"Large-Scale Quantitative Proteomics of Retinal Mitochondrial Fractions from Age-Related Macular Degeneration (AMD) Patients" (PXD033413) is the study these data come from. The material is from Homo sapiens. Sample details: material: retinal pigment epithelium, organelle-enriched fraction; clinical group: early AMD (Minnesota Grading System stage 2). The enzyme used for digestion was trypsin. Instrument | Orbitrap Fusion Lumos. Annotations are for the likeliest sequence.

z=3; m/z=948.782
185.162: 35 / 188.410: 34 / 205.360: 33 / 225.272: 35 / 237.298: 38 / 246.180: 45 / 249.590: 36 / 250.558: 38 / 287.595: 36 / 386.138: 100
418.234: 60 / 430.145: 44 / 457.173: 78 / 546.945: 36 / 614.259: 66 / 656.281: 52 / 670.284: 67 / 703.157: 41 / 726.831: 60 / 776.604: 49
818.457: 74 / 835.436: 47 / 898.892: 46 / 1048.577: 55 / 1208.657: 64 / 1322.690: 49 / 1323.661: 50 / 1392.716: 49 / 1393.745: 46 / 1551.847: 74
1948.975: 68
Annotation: 246.180 (y2 +VK); 418.234 (y4 +GD); 818.457 (y8); 1048.577 (y10 +VM); 1392.716 (y14); 386.138 (b3 +C(pyrocam)EL); 457.173 (b4 +A); 670.284 (b11++); 726.831 (b12++ +L); 898.892 (b16++)
Best candidate: C(pyrocam)ELAFLHTSHC(cam)LASGEVMISSLGDVK
Assignment confidence: toss-up